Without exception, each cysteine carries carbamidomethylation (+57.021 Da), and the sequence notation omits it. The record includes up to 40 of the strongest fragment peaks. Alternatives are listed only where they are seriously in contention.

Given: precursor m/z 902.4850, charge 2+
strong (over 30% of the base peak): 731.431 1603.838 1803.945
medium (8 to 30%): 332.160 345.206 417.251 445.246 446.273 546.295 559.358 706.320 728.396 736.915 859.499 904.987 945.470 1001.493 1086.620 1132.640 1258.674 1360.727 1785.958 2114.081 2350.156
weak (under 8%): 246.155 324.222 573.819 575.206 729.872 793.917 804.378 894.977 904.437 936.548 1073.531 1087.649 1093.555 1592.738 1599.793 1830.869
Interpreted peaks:
- 246.16: y2
- 446.27: y4
- 559.36: y5
- 731.43: y7
- 859.50: y8
- 1086.62: y10
- 1258.67: y12
- 736.92: y14++
- 1603.84: y15
- 332.16: b3
- 445.25: b4
- 546.30: b5
- 945.47: b9
- 1073.53: b10
- 728.40: y14-NH3++
- 793.92: y15-NH3++
- 417.25: a4
Candidate: TVMITGDNLQTAITVAR (very strong, 99%)
PTMs: none
Protein's organism: Mus musculus
Neutral mass: 1802.955 Da

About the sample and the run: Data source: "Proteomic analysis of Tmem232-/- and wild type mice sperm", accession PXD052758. Sample from Mus musculus. Experimental condition: material: sperm from caudal epididymis; time: 8 weeks old; multiplexed genotypes: Tmem232 knockout and wild type. The protease used was trypsin. Source instrument: timsTOF Pro. Fragment peaks have been charge-reduced to 1+ wherever their charge could be determined.